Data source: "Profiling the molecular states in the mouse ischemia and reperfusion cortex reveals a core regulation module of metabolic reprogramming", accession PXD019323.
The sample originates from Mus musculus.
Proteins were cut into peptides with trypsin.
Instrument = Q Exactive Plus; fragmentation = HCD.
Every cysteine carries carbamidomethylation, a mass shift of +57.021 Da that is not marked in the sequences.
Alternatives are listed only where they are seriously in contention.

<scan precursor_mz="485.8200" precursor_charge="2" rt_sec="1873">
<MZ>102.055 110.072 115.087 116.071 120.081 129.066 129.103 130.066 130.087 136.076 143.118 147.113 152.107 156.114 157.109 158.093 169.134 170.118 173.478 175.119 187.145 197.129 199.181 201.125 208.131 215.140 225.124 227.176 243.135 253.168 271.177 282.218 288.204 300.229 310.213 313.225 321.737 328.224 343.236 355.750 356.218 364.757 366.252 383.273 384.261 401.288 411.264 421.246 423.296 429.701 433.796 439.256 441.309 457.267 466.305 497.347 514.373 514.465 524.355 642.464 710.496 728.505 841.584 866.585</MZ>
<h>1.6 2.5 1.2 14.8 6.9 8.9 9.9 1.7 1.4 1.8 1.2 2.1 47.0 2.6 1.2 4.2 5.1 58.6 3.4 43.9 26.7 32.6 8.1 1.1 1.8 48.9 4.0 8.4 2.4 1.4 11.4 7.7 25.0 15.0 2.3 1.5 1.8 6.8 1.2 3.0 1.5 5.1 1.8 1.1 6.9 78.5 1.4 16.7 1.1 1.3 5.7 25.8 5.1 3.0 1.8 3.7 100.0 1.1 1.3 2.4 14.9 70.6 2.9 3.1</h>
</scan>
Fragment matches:
175.119,y(1) +R
288.204,y(2) +L
401.288,y(3) +L
514.373,y(4) +I
728.505,y(5) +K[+86.0368]
364.757,y(5)++
841.584,y(6) +I
243.135,b(2) +EI
457.267,b(3) +K[+86.0368]
157.109,y(1)-H2O
158.093,y(1)-NH3
271.177,y(2)-NH3
384.261,y(3)-NH3
497.347,y(4)-NH3
225.124,b(2)-H2O
439.256,b(3)-H2O
102.055,a(1)
215.140,a(2)
199.181,int IL-CO
227.176,int IL
300.229,int IK[+86.0368]-CO
328.224,int IK[+86.0368]
441.309,int IK[+86.0368]I
Sequence: EIK[+86.0368]ILLR (prob. 0.90)
Modifications: hydroxyisobutyrylation on K3 | Molecular formula: C45H83N11O12 | Theoretical neutral mass: 969.6223 Da | Matched intensity: 61%